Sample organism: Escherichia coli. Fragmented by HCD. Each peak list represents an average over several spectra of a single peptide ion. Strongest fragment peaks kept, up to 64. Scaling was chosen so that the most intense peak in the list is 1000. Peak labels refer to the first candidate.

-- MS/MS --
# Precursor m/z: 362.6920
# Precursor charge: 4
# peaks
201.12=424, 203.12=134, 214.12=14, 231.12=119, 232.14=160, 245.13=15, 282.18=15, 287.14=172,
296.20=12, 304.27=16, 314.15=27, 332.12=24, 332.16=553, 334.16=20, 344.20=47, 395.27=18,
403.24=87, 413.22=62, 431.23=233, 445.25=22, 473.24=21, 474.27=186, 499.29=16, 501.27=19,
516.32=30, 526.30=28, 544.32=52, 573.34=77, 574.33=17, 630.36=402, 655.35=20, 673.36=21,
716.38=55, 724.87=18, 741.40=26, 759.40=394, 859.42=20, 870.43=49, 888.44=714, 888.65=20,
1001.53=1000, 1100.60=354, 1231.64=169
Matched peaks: 232.14 -> y2 +GR | 474.27 -> y4 +IE | 573.34 -> y5 +V | 630.36 -> y6 +G | 759.40 -> y7 +E | 888.44 -> y8 +E | 1001.53 -> y9 +L | 501.27 -> y9^2+ | 1100.60 -> y10 +V | 201.12 -> b2 +SL | 741.40 -> y7-H2O | 870.43 -> y8-H2O | 574.33 -> y5 isotope
Likeliest peptide: SLM[Oxidation]VLEEGVIEGR, confident
PTMs: oxidation on M3
Monoisotopic mass: 1446.7388 Da
Share of listed intensity explained: 65%
Species: Escherichia coli
Order not shown by the fragments: S1-L2, I10-E11, G12-R13